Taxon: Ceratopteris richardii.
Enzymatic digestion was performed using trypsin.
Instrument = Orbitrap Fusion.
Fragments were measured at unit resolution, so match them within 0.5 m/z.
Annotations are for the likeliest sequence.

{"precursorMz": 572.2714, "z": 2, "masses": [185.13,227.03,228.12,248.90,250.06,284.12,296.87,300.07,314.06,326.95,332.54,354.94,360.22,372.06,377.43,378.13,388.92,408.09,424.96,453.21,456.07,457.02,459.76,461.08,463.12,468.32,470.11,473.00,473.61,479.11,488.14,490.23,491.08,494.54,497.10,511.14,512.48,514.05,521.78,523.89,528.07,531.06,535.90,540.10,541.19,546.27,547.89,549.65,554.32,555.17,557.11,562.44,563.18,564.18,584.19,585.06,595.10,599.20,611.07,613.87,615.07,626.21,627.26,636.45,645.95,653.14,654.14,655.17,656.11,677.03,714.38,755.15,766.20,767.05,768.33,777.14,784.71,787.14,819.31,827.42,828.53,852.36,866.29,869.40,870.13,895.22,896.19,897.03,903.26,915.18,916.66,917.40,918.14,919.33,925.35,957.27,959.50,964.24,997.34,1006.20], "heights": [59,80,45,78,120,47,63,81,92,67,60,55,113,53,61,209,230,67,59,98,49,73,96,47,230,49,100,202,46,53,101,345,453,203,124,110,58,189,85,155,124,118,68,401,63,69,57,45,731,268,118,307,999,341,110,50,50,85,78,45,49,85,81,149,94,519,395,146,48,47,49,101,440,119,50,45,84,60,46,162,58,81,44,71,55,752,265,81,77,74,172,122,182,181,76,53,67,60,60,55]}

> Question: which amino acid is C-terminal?
K, that is, lysine.

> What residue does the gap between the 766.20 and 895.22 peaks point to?
The gap amounts to 129.02; the matching residue is glutamate (E) at residue mass 129.04.

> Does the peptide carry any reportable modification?
Yes, record oxidation on M2.

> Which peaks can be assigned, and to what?
388.92 y3, 490.23 y4, 653.14 y5, 766.20 y6, 895.22 y7, 521.78 y8 2+, 248.90 b2, 378.13 b3, 491.08 b4, 755.15 b6, 869.40 b7, 997.34 b8, 372.06 y3-NH3, 473.00 b4-H2O or y4-NH3, 563.18 prec-H2O 2+, 767.05 y6 13C, 896.19 y7 13C

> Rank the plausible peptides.
* TM(ox)ELYTNQK, probability 99%